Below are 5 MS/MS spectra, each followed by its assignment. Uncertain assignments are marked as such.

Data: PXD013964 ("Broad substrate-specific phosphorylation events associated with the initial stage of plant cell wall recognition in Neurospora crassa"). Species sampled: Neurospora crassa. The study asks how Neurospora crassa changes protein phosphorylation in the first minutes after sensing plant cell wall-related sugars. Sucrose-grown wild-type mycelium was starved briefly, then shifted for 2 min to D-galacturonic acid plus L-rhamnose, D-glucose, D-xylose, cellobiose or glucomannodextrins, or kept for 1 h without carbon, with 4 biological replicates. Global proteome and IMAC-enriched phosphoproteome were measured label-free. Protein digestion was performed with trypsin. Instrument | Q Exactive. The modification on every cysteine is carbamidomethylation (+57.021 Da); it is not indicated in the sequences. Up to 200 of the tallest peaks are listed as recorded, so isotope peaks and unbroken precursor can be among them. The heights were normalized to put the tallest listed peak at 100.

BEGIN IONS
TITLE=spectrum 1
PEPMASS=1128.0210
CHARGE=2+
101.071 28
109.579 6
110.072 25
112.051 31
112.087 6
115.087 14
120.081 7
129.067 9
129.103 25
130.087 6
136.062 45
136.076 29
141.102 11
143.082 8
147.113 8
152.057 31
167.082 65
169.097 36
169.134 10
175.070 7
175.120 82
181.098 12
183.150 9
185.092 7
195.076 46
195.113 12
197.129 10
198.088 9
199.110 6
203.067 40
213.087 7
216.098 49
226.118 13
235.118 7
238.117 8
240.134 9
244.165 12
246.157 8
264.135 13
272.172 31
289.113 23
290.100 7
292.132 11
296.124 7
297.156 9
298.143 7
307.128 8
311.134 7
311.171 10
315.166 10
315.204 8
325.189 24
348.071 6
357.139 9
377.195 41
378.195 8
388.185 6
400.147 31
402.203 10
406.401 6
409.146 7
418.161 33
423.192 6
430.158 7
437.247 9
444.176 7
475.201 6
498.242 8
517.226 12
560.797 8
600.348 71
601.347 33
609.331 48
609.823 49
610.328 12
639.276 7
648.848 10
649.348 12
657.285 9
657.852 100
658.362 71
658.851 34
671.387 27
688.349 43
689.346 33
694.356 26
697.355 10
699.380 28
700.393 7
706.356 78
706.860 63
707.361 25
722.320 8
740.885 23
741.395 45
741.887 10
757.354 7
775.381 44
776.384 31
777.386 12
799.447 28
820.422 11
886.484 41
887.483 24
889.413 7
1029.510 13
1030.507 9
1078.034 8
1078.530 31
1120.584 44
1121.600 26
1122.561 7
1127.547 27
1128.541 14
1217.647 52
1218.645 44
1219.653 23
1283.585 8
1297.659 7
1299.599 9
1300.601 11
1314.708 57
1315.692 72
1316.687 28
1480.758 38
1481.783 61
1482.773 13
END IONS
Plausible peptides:
#1 SDSQVSAPS[Phospho]PPPHSQAPGGLTR as its M+2 isotope, near certain, 98%
Organism: Neurospora crassa
Peaks accounted for: y13++ at 657.852; y1 at 175.120; y6 at 600.348; y13 at 1314.708; y12 at 1217.647; y12++ at 609.331; y12 M+1 at 1218.645; y11 at 1120.584; y9 at 886.484; b2 at 203.067; y15-H3PO4 at 1480.758; b4 at 418.161; y6 M+1 at 601.347; precursor-H3PO4++ M+1 at 1078.530; b4-H2O at 400.147; y8 at 799.447; imm. Q at 101.071; y7 at 671.387; imm. H at 110.072; int. PGGL at 325.189; y9 M+1 at 887.483; y12 M+2 at 1219.653; y15-H3PO4++ at 740.885; int. APG at 226.118; b5 at 517.226; y13-NH3++ at 649.348; int. SQV at 315.166; int. SQVS at 402.203; y13-H2O++ at 648.848; int. QAP at 297.156; b7-H2O at 657.285; y11++ at 560.797; precursor-H3PO4++ at 1078.034; b3 at 290.100; a2 at 175.070; y13-NH3 at 1297.659; imm. R-NH3 at 112.087

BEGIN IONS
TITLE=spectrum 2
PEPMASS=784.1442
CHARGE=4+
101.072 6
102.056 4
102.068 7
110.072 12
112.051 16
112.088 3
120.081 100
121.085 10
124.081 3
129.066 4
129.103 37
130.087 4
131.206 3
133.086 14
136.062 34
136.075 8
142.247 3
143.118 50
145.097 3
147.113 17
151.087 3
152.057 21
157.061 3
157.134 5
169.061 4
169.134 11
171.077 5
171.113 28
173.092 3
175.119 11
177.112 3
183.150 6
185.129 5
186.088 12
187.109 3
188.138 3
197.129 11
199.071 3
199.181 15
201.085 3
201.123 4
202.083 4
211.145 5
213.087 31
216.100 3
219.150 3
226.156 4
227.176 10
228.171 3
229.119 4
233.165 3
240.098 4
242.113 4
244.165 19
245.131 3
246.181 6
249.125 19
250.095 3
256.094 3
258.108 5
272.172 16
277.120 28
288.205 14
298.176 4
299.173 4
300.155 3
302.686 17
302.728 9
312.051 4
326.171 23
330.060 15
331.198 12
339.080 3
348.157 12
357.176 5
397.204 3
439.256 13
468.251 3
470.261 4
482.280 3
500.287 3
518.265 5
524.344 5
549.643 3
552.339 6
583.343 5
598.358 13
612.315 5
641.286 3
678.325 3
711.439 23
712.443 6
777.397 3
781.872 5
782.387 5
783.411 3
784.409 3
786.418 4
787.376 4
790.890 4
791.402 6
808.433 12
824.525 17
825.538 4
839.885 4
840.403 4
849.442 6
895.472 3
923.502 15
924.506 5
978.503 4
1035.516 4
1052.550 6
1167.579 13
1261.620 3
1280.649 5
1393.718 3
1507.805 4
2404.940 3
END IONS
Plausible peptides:
#1 KLGLDAILGQSSTAVSNTDGKT[Phospho]SPVGSHSPK as its M+1 isotope, long shot, 30%
#2 KLGLDAILGQSSTAVSNTDGKTS[Phospho]PVGSHSPK as its M+1 isotope, long shot, 25%
#3 KLGLDAILGQSSTAVS[Phospho]NTDGKTSPVGSHSPK as its M+1 isotope, long shot, 15%
#4 KLGLDAILGQSSTAVSNT[Phospho]DGKTSPVGSHSPK as its M+1 isotope, long shot, 15%
#5 other, long shot, 15%
These differ only in where the modification sits.
Organism: Neurospora crassa
Peaks accounted for, assuming the first: y1-H2O at 129.103; b7 at 711.439; y2 at 244.165; y1 at 147.113; b8 at 824.525; b6 at 598.358; y3 at 331.198; y8 at 808.433; imm. H at 110.072; b7 M+1 at 712.443; y8-NH3 at 791.402; imm. Q at 101.072; b26-H2O++ at 1280.649; y6 at 612.315; b12-H2O++ at 583.343; y2-H2O at 226.156; y16++ at 839.885; y10-H3PO4 at 978.503; y1-NH3 at 130.087; y16-H3PO4++ at 790.890; y9 at 895.472; y4 at 468.251

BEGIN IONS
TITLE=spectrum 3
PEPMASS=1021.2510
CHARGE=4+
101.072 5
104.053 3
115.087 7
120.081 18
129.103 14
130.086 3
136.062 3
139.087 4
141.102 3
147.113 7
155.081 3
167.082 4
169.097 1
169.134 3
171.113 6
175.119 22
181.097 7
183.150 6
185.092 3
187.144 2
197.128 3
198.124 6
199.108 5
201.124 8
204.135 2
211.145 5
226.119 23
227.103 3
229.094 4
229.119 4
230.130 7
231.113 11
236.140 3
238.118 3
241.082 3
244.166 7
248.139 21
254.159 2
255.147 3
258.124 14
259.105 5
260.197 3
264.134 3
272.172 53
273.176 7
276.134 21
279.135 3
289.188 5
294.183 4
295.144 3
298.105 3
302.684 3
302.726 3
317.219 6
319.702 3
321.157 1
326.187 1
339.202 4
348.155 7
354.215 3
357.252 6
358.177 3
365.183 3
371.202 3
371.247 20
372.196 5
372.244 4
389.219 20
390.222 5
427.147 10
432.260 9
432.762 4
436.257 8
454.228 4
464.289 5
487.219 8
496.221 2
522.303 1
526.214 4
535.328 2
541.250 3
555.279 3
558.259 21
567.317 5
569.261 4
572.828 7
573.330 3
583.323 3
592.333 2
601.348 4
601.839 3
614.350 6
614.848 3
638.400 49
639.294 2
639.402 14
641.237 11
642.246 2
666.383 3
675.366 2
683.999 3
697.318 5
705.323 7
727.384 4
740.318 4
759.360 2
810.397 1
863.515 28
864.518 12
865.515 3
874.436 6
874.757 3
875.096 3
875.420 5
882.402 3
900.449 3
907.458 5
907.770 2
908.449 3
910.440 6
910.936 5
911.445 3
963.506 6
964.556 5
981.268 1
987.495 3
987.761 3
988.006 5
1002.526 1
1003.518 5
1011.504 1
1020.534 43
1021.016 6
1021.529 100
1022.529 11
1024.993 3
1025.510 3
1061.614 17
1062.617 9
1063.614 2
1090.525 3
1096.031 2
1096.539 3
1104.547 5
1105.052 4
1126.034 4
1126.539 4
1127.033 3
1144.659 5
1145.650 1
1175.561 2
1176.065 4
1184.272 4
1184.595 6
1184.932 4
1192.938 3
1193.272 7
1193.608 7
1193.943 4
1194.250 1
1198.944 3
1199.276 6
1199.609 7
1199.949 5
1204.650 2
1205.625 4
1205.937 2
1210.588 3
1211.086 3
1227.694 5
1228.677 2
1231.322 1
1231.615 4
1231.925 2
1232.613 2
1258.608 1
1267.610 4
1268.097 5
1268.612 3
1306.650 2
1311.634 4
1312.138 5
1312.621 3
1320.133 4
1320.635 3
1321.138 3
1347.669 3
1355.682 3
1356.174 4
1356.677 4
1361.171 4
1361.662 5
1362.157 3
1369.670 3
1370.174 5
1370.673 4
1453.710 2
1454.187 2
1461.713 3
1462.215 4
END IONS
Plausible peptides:
#1 QFLPESAAQTRPAGQQRPEDSAAMAVTT[Phospho]PTPQPGLPVR as its M+1 isotope, very likely, 85%
#2 other, long shot, 15%
Organism: Neurospora crassa
Peaks accounted for: y6 at 638.400; y8 at 863.515; int. PAG at 226.119; y1 at 175.119; a2 at 248.139; b2 at 276.134; b3 at 389.219; y3 at 371.247; imm. F at 120.081; y10 at 1061.614; y6 M+1 at 639.402; b2-H2O at 258.124; y8 M+1 at 864.518; y8++ at 432.260; y10 M+1 at 1062.617; y11-H3PO4++ at 572.828; b3 M+1 at 390.222; b26++ M+1 at 1370.174; b26-NH3++ M+1 at 1361.662; y11-H3PO4 at 1144.659; int. PGLPV at 464.289; b3-NH3 at 372.196; b2-NH3 at 259.105; b25-NH3++ M+1 at 1312.138; b20++ at 1104.547; y9 at 964.556; a1 at 101.072; y35+++ at 1231.615; b25++ at 1320.133; b26++ M+2 at 1370.673; b25-NH3++ at 1311.634; b20++ M+1 at 1105.052; b28-H3PO4++ M+1 at 1462.215; b26-NH3++ at 1361.171; y8++ M+1 at 432.762; b20-NH3++ M+1 at 1096.539; y8 M+2 at 865.515; b25++ M+1 at 1320.635; b26++ at 1369.670; y11-H3PO4++ M+1 at 573.330; imm. M at 104.053; y6++ at 319.702; y3-NH3 at 354.215; b26-NH3++ M+2 at 1362.157; b25++ M+2 at 1321.138; b23-NH3++ M+1 at 1211.086; b23-NH3++ at 1210.588; b28-H3PO4++ at 1461.713; y10 M+2 at 1063.614; b20-NH3++ at 1096.031; y10-H2O++ at 522.303

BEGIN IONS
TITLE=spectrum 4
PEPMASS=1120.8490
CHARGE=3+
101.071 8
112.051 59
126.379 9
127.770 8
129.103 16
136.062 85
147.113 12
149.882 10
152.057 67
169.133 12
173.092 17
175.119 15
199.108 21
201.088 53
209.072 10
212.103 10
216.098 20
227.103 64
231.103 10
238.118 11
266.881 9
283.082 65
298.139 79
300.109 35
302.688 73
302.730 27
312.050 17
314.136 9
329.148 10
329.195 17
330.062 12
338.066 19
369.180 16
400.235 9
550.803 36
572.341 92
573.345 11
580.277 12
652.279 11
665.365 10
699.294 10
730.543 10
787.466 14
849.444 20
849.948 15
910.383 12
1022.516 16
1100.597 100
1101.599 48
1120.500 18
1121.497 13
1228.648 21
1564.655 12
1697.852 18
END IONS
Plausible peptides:
#1 AESQAETPNNQDT[Phospho]PVPEAATGAPSESKPATGVK as its M+1 isotope, toss-up, 50%
#2 AESQAET[Phospho]PNNQDTPVPEAATGAPSESKPATGVK as its M+1 isotope, long shot, 30%
#3 AES[Phospho]QAETPNNQDTPVPEAATGAPSESKPATGVK as its M+1 isotope, long shot, 5%
These differ only in where the modification sits.
Organism: Neurospora crassa
Peaks accounted for, assuming the first: y11 at 1100.597; y6 at 572.341; int. PEA at 298.139; b2 at 201.088; y11 M+1 at 1101.599; y11++ at 550.803; y13 at 1228.648; y18++ at 849.444; y18 at 1697.852; a2 at 173.092; y1-H2O at 129.103; int. PEAA at 369.180; y18++ M+1 at 849.948; y8 at 787.466; b9-H2O at 910.383; y1 at 147.113; y6 M+1 at 573.345; y14++ at 665.365; b7-H2O at 699.294; int. QAE at 329.148; int. PSE at 314.136; imm. Q at 101.071

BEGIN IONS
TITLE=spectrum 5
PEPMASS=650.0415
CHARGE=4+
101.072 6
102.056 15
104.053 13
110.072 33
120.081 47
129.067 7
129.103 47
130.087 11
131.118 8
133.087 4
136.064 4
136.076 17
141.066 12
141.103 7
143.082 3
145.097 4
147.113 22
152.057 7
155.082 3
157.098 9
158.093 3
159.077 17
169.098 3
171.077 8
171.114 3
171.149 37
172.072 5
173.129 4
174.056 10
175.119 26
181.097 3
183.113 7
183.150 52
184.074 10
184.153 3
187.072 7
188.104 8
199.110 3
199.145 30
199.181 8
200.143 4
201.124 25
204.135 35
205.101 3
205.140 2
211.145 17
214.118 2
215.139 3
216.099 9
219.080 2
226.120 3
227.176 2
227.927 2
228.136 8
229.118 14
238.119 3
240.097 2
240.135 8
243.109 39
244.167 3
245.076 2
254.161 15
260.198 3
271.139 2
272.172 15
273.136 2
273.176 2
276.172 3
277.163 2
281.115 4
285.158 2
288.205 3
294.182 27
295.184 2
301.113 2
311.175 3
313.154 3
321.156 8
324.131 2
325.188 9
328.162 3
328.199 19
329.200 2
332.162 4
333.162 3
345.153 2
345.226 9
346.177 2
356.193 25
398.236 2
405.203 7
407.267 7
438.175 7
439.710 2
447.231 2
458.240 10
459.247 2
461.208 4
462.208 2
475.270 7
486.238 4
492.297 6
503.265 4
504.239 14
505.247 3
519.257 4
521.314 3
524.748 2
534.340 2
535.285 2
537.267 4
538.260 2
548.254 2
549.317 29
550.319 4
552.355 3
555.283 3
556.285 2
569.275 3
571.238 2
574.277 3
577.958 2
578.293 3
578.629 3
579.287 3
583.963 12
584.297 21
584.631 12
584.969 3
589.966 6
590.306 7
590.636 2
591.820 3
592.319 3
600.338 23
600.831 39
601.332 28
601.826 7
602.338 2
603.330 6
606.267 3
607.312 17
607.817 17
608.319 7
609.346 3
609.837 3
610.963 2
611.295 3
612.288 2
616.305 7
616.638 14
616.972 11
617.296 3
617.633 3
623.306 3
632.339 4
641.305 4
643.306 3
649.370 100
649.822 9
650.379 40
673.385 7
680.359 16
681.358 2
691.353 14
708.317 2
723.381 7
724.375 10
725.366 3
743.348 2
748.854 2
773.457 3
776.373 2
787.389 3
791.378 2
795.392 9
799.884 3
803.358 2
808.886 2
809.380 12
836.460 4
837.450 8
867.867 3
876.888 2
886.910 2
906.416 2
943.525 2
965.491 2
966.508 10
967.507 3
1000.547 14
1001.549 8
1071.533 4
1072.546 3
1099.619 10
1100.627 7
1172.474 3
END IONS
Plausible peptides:
#1 GEPLNTNGVNGEHLSTS[Phospho]PAHGGADGK as its M+1 isotope, long shot, 25%
#2 GEPLNTNGVNGEHLS[Phospho]TSPAHGGADGK as its M+1 isotope, long shot, 15%
#3 GEPLNTNGVNGEHLST[Phospho]SPAHGGADGK as its M+1 isotope, long shot, 10%
#4 other, toss-up, 50%
These differ only in where the modification sits.
Peaks accounted for, assuming the first: y1-H2O at 129.103; y2 at 204.135; imm. H at 110.072; y1 at 147.113; a2 at 159.077; imm. E at 102.056; y6 at 504.239; y9 at 809.380; y1-NH3 at 130.087; y7++ at 321.156; y9++ at 405.203; b2 at 187.072; y7 at 641.305; y6-H2O at 486.238; y8+++ at 238.119; y6 M+1 at 505.247; y2 M+1 at 205.140; y9-H2O at 791.378; y17-H3PO4++ at 808.886; y19-H3PO4++ at 886.910; y10-H3PO4++ at 439.710